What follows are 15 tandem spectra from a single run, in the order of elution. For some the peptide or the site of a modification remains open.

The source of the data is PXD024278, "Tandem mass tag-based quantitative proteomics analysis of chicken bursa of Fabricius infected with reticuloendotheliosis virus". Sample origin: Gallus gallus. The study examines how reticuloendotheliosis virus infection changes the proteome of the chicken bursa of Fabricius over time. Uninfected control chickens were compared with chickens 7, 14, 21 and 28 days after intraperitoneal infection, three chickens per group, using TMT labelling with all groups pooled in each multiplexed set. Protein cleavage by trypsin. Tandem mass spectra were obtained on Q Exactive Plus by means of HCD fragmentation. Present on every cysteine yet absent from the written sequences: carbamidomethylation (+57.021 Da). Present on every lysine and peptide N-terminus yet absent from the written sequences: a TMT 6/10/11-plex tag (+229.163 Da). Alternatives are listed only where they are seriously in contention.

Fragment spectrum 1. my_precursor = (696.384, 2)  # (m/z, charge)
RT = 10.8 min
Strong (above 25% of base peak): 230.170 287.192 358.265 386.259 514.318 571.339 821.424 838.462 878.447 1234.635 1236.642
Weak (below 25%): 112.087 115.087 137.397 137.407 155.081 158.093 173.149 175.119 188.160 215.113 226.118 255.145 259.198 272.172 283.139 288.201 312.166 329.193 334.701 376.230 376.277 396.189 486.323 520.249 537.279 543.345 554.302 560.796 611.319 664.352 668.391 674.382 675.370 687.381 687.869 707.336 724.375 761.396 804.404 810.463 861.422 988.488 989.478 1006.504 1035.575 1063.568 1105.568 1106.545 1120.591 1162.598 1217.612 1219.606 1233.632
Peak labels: [(112.087, "imm. R-NH3"), (155.081, "internal-GP"), (158.093, "y1-NH3"), (175.119, "y1"), (226.118, "internal-PQ"), (230.170, "whole tag"), (255.145, "y2-NH3"), (259.198, "a1"), (272.172, "y2"), (283.139, "internal-QGP"), (287.192, "b1"), (312.166, "y3-NH3"), (329.193, "y3"), (358.265, "a2"), (386.259, "b2"), (396.189, "internal-QGPP(ox)"), (486.323, "a3"), (514.318, "b3"), (537.279, "y5-NH3"), (543.345, "a4"), (554.302, "y5"), (571.339, "b4"), (611.319, "y6"), (668.391, "b5"), (687.381, "prec-H2O^2"), (687.869, "prec-NH3^2"), (724.375, "y7"), (804.404, "y8-NH3"), (810.463, "a7"), (821.424, "y8"), (838.462, "b7"), (861.422, "y9-NH3"), (878.447, "y9"), (989.478, "y10-NH3"), (1006.504, "y10"), (1035.575, "a9"), (1063.568, "b9"), (1105.568, "y11"), (1120.591, "b10")]
Top hit: GVQGPP(ox)GPQGPR (very likely, 90%)
Modifications: oxidation on P6 | Calculated monoisotopic mass: 1390.7520 Da | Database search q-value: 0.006

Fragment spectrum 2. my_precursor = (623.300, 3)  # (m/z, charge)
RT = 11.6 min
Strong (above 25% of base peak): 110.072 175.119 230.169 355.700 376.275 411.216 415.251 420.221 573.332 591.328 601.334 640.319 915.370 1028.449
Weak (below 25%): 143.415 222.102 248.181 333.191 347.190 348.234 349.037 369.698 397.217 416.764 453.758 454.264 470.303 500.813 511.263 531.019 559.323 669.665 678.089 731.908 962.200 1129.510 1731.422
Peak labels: [(110.072, "imm. H"), (175.119, "y1"), (230.169, "whole tag"), (369.698, "b4^2"), (411.216, "b5-H2O^2"), (415.251, "b2"), (420.221, "b5^2"), (573.332, "a3"), (601.334, "b3"), (640.319, "y5"), (915.370, "y7"), (1028.449, "y8"), (1129.510, "y9")]
Top hit: GQWHTLCDEQAHR at M+1 (near certain, 99%)
Modifications: only the fixed ones | Calculated monoisotopic mass: 1865.8794 Da | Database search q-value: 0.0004

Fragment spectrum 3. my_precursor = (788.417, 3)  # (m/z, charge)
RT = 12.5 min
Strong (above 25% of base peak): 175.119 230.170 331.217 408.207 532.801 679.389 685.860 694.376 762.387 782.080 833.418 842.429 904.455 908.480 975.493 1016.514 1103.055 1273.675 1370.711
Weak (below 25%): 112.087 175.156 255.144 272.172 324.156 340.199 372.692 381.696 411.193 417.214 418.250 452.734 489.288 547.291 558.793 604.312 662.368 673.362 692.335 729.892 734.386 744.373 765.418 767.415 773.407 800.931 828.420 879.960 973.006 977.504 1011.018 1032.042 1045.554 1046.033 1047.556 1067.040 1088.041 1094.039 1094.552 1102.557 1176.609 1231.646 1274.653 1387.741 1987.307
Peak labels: [(112.087, "imm. R-NH3"), (175.119, "y1"), (230.170, "whole tag"), (255.144, "y2-NH3"), (272.172, "y2"), (324.156, "internal-PPE"), (331.217, "b1"), (340.199, "y7^2"), (418.250, "b2"), (489.288, "y10^2"), (532.801, "y11^2"), (547.291, "b3"), (604.312, "b4"), (662.368, "y7-NH3"), (679.389, "y7"), (685.860, "y14-NH3^2"), (694.376, "y14^2"), (729.892, "y15^2"), (734.386, "a6"), (744.373, "b6-H2O"), (762.387, "b6"), (765.418, "y16^2"), (782.080, "prec-H2O^3"), (800.931, "y17^2"), (833.418, "b7"), (842.429, "b16^2"), (879.960, "y19^2"), (904.455, "b8"), (908.480, "y20^2"), (973.006, "y21^2"), (975.493, "b9"), (1016.514, "y22^2"), (1046.033, "b21^2"), (1094.552, "b22^2"), (1176.609, "y12-NH3"), (1273.675, "y13-NH3"), (1370.711, "y14-NH3"), (1387.741, "y14")]
Top hit: TSEGGTAAAPPESAARPPAAAPR at M+1 (near certain, 99%)
Modifications: only the fixed ones | Calculated monoisotopic mass: 2361.2240 Da | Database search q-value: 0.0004

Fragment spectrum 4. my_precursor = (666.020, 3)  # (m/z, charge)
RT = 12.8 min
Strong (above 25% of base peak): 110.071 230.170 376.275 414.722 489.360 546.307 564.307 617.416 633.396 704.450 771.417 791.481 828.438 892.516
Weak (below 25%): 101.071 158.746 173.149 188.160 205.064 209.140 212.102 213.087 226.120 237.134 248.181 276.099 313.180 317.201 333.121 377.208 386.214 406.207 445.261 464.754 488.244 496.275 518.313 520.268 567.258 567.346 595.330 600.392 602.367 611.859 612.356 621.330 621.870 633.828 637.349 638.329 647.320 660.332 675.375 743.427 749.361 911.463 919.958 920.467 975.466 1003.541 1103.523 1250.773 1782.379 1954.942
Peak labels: [(101.071, "imm. Q"), (205.064, "internal-GM(ox)"), (226.120, "internal-PQ"), (230.170, "whole tag"), (276.099, "internal-M(ox)Q"), (333.121, "internal-QGM(ox)"), (376.275, "y1"), (445.261, "b2"), (489.360, "y2"), (518.313, "a3"), (546.307, "b3"), (600.392, "y3-NH3"), (617.416, "y3"), (704.450, "y4"), (743.427, "a5"), (771.417, "b5"), (791.481, "y5"), (828.438, "b6"), (975.466, "b7"), (1103.523, "b8")]
Top hit: TNTPQGM(ox)QTSSQLK at M+1 (toss-up, 55%); else TNTPQGM(ox)Q(deam)TSSQLK (long shot, 35%)

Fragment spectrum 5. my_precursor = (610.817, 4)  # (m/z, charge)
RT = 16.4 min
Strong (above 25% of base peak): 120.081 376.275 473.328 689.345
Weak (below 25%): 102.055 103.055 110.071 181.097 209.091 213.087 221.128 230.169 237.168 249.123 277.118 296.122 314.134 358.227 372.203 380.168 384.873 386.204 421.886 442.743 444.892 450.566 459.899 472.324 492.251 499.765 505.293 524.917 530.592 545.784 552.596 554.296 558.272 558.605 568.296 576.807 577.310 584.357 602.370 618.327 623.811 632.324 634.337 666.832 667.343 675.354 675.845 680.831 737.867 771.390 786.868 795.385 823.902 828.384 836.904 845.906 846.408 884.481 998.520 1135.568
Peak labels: [(102.055, "imm. E"), (110.071, "imm. H"), (120.081, "imm. F"), (213.087, "internal-PD"), (221.128, "internal-TF-CO"), (230.169, "whole tag"), (237.168, "y2^2"), (249.123, "internal-TF"), (277.118, "internal-FE"), (296.122, "internal-PDT-H2O"), (314.134, "internal-PDT"), (358.227, "b1"), (376.275, "y1"), (380.168, "internal-NHQ"), (386.204, "b4^2"), (421.886, "b8^3"), (442.743, "b5^2"), (459.899, "b9^3"), (473.328, "y2"), (492.251, "b10^3"), (499.765, "b6^2"), (505.293, "b2"), (530.592, "b11^3"), (568.296, "b7^2"), (584.357, "y3-H2O"), (602.370, "y3"), (623.811, "b8-NH3^2"), (632.324, "b8^2"), (634.337, "b3"), (680.831, "b9-NH3^2"), (689.345, "b9^2"), (737.867, "b10^2"), (771.390, "b4"), (786.868, "b11-NH3^2"), (795.385, "b11^2"), (836.904, "b12-H2O^2"), (845.906, "b12^2"), (846.408, "b12^2 iso1"), (884.481, "b5"), (998.520, "b6"), (1135.568, "b7")]
Top hit: QFEHLNHQNPDTFEPK at M+1 (near certain, 99%)
Modifications: only the fixed ones | Calculated monoisotopic mass: 2438.2385 Da | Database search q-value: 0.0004

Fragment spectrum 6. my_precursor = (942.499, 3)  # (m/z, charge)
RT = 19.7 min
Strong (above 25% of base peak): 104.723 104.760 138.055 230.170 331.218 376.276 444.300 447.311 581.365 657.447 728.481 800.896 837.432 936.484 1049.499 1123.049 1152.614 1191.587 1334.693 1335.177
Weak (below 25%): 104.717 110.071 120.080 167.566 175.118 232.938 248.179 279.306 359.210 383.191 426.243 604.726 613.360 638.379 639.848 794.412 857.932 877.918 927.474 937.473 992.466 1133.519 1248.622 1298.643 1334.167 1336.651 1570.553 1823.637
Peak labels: nothing assigned
Top hit: unknown

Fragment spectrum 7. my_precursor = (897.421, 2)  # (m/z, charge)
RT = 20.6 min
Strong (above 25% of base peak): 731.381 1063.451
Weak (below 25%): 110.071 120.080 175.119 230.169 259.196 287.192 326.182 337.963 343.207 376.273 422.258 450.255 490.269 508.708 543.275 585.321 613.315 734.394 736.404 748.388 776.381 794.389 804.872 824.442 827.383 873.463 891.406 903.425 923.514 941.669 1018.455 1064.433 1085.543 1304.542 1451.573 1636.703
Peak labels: [(120.080, "imm. F"), (175.119, "y1"), (230.169, "whole tag"), (259.196, "a1"), (287.192, "b1"), (326.182, "y3-NH3"), (343.207, "y3"), (422.258, "a2"), (450.255, "b2"), (490.269, "y4"), (585.321, "a3"), (613.315, "b3"), (731.381, "y7"), (748.388, "a4"), (776.381, "b4"), (891.406, "b5"), (903.425, "y9"), (1018.455, "y10"), (1063.451, "b7")]
Top hit: GYYYN(deam)GDPSGFPAR (near certain, 99%)
Modifications: deamidation on N5 | Calculated monoisotopic mass: 1792.8260 Da | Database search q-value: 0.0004

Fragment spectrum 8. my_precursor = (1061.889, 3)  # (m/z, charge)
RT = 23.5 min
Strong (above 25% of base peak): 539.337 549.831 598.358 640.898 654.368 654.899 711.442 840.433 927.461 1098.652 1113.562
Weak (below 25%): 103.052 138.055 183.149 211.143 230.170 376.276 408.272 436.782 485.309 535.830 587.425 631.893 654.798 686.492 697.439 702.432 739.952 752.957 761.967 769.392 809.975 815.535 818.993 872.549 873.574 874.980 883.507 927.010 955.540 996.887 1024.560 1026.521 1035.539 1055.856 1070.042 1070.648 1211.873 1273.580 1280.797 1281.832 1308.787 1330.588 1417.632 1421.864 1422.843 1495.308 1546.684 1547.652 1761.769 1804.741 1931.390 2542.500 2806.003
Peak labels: [(183.149, "internal-PL-CO"), (211.143, "internal-PL"), (230.170, "whole tag"), (376.276, "y1"), (408.272, "b3^2"), (436.782, "b4^2"), (485.309, "b5^2"), (539.337, "y2"), (549.831, "b6^2"), (587.425, "b1"), (598.358, "b7^2"), (654.368, "y3"), (654.899, "b8^2"), (686.492, "b2"), (702.432, "b9-H2O^2"), (711.442, "b9^2"), (752.957, "b10-H2O^2"), (761.967, "b10^2"), (769.392, "y4"), (809.975, "b11-H2O^2"), (815.535, "b3"), (818.993, "b11^2"), (840.433, "y5"), (872.549, "b4"), (874.980, "b12-NH3^2"), (883.507, "b12^2"), (927.010, "b13^2"), (927.461, "y6"), (955.540, "b14^2"), (1026.521, "y7"), (1035.539, "b15^2"), (1070.042, "b16-H2O^2"), (1098.652, "b6"), (1113.562, "y8"), (1273.580, "y9"), (1280.797, "a8"), (1308.787, "b8"), (1330.588, "y10"), (1417.632, "y11"), (1421.864, "b9"), (1546.684, "y12"), (1761.769, "y14")]
Top hit: KVEGPEPLLTNESGCSVSADDYK at M+1 (near certain, 99%)
Modifications: only the fixed ones | Calculated monoisotopic mass: 3181.6421 Da | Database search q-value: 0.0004

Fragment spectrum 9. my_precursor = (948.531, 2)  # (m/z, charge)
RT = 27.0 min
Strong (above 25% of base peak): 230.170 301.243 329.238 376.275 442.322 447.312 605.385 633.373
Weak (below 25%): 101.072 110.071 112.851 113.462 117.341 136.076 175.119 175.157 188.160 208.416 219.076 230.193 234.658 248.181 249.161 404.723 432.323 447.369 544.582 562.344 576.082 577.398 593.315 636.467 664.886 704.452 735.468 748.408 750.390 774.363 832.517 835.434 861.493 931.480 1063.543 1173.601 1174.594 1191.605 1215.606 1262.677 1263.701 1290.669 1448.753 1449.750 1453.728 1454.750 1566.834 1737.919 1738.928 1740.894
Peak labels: [(101.072, "imm. Q"), (136.076, "imm. Y"), (230.170, "whole tag"), (301.243, "a1"), (329.238, "b1"), (376.275, "y1"), (442.322, "b2"), (447.312, "y2"), (562.344, "y3"), (577.398, "a3"), (605.385, "b3"), (633.373, "y4"), (704.452, "b4"), (748.408, "y5"), (832.517, "b5"), (861.493, "y6"), (931.480, "y7-NH3"), (1063.543, "y8"), (1173.601, "y9-H2O"), (1174.594, "y9-NH3"), (1191.605, "y9"), (1262.677, "b9"), (1290.669, "y10"), (1448.753, "b11"), (1449.750, "b11 iso1"), (1453.728, "y11"), (1566.834, "y12")]
Top hit: VLYVQDSLDADAK at M+1 (near certain, 99%)
Modifications: only the fixed ones | Calculated monoisotopic mass: 1894.0453 Da | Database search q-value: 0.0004

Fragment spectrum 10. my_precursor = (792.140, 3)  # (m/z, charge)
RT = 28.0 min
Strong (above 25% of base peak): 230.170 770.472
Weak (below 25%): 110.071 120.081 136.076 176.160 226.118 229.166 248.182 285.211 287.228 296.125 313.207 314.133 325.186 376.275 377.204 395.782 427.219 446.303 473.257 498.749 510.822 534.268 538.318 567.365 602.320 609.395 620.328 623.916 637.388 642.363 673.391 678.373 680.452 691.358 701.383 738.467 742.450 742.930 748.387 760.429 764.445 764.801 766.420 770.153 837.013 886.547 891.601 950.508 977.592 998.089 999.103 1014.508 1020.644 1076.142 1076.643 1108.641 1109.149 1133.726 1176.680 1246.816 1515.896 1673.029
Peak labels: [(230.170, "whole tag"), (296.125, "internal-PTD-H2O"), (314.133, "internal-PTD"), (325.186, "internal-PQV"), (376.275, "y1"), (377.204, "b1"), (395.782, "y3^2"), (427.219, "internal-PTDL"), (446.303, "y4^2"), (510.822, "y5^2"), (538.318, "b3-CH4SO"), (567.365, "y6^2"), (602.320, "b3"), (637.388, "b4-CH4SO"), (673.391, "a4"), (680.452, "y8^2"), (701.383, "b4"), (770.472, "prec-CH4SO^3"), (837.013, "y11^2"), (886.547, "y12^2"), (891.601, "y4"), (950.508, "b7-CH4SO"), (999.103, "y14^2"), (1014.508, "b7"), (1020.644, "y5"), (1133.726, "y6"), (1176.680, "b9-CH4SO"), (1246.816, "y7"), (1673.029, "y11")]
Top hit: M(ox)PQVPTDLLLETGKK at M+1 (near certain, 99%)
Modifications: oxidation on M1 | Calculated monoisotopic mass: 2372.3958 Da | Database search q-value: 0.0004

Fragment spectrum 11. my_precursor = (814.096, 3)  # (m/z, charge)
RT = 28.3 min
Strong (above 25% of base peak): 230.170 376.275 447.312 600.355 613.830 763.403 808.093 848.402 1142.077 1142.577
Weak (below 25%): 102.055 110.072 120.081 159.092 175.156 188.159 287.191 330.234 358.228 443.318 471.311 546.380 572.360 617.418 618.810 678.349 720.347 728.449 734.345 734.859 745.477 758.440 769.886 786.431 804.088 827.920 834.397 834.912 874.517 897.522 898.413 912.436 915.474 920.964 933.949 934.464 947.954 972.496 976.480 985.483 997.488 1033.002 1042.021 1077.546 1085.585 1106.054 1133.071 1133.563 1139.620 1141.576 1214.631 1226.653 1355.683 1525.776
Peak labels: [(102.055, "imm. E"), (159.092, "imm. W"), (230.170, "whole tag"), (287.191, "b1"), (330.234, "a2"), (358.228, "b2"), (376.275, "y1"), (443.318, "a3"), (447.312, "y2"), (471.311, "b3"), (546.380, "y3"), (572.360, "a4"), (600.355, "b4"), (613.830, "y10^2"), (617.418, "y4"), (678.349, "y11^2"), (728.449, "y5-NH3"), (745.477, "y5"), (758.440, "a5"), (763.403, "y13^2"), (786.431, "b5"), (808.093, "prec-H2O^3"), (827.920, "y14^2"), (915.474, "b6"), (920.964, "y15^2"), (972.496, "b7"), (976.480, "y16-H2O^2"), (985.483, "y16^2"), (1042.021, "y17^2"), (1077.546, "y18^2"), (1085.585, "b8"), (1139.620, "y9"), (1214.631, "b9"), (1226.653, "y10"), (1355.683, "y11")]
Top hit: GAIEWEGIESGSVEQAVAK with a sodium ion in place of a proton (+21.982 Da) (unlocalised) (very likely, 90%)

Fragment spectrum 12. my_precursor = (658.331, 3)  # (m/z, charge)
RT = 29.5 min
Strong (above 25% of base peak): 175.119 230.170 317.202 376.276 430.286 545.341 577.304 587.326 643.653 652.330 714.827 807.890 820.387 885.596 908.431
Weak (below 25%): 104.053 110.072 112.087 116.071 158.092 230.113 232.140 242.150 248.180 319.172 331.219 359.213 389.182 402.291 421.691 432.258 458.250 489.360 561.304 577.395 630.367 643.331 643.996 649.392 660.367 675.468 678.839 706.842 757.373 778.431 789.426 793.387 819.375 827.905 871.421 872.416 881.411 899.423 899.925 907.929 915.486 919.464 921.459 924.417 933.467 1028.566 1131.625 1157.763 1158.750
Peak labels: nothing assigned
Top hit: unassigned

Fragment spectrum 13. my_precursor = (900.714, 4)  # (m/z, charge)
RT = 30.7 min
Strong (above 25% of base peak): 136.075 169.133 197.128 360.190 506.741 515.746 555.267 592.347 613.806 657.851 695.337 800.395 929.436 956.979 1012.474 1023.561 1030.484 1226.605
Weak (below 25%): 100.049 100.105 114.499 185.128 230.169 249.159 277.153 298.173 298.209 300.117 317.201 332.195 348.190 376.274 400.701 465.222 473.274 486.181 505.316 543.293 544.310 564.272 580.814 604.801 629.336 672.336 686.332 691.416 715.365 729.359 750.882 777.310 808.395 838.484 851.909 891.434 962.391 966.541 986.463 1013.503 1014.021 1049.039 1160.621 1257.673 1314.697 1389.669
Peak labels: [(136.075, "imm. Y"), (169.133, "internal-PV-CO"), (185.128, "internal-LA"), (197.128, "internal-PV"), (230.169, "whole tag"), (249.159, "internal-YL-CO"), (277.153, "internal-YL"), (298.173, "internal-TPV"), (298.209, "internal-LAL"), (300.117, "internal-PSD"), (317.201, "b1"), (348.190, "internal-YLA"), (360.190, "internal-PVY"), (376.274, "y1"), (473.274, "internal-PVYL"), (486.181, "internal-PSDAD"), (505.316, "y2"), (543.293, "b3"), (544.310, "internal-PVYLA"), (580.814, "y8^2"), (592.347, "y3"), (629.336, "y9^2"), (657.851, "y10^2"), (672.336, "b4"), (691.416, "y4"), (715.365, "y11^2"), (729.359, "b5"), (750.882, "y12^2"), (800.395, "b6"), (808.395, "y13^2"), (838.484, "y5"), (851.909, "y14^2"), (891.434, "y15-H2O^2"), (929.436, "b7"), (956.979, "y16^2"), (966.541, "y6"), (1012.474, "b8-H2O"), (1023.561, "y7"), (1030.484, "b8"), (1049.039, "y18^2"), (1160.621, "y8"), (1226.605, "b10"), (1257.673, "y9"), (1314.697, "y10"), (1389.669, "b11")]
Top hit: SPEEGAETPVYLALLPSDADGPHGQFVSEK at M+1 (near certain, 99%)
Modifications: only the fixed ones | Calculated monoisotopic mass: 3597.8245 Da | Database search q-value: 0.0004

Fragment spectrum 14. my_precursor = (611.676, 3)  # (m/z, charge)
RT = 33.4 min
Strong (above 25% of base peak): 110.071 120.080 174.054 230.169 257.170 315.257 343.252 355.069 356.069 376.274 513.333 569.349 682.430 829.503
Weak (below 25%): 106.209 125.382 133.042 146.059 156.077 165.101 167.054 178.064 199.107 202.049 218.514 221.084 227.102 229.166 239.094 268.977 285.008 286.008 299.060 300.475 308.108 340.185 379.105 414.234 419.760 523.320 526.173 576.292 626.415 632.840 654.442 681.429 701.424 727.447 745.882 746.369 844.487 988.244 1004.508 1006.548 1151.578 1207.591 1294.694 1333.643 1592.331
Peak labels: [(110.071, "imm. H"), (120.080, "imm. F"), (133.042, "imm. C(cam)"), (199.107, "internal-PE-CO"), (227.102, "internal-PE"), (230.169, "whole tag"), (257.170, "y2^2"), (308.108, "internal-FC"), (315.257, "a1"), (340.185, "internal-PEI"), (343.252, "b1"), (376.274, "y1"), (379.105, "internal-CW(diox)"), (414.234, "y4-NH3^2"), (513.333, "y2"), (526.173, "internal-FCW(diox)"), (569.349, "b3"), (576.292, "y6^2"), (626.415, "y3"), (632.840, "y7^2"), (682.430, "b4"), (745.882, "y9^2"), (829.503, "b5"), (844.487, "y4"), (1004.508, "y5"), (1151.578, "y6"), (1207.591, "b7")]
Top hit: IPEIFCW(diox)LHK (very likely, 90%)
Modifications: dioxidation on W7 | Calculated monoisotopic mass: 1832.0061 Da | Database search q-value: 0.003

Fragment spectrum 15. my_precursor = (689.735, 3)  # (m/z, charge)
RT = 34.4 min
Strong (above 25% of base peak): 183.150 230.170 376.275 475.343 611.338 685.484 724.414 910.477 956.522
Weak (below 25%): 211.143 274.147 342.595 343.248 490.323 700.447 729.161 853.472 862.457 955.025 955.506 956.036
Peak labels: [(183.150, "internal-PI-CO"), (211.143, "internal-PI"), (230.170, "whole tag"), (343.248, "y4^2"), (376.275, "y1"), (475.343, "y2"), (611.338, "b3"), (685.484, "y4"), (724.414, "b4"), (853.472, "b5"), (910.477, "b6")]
Top hit: SFFIEGISDGVPIVK at M+1 (near certain, 99%)
Modifications: only the fixed ones | Calculated monoisotopic mass: 2065.1865 Da | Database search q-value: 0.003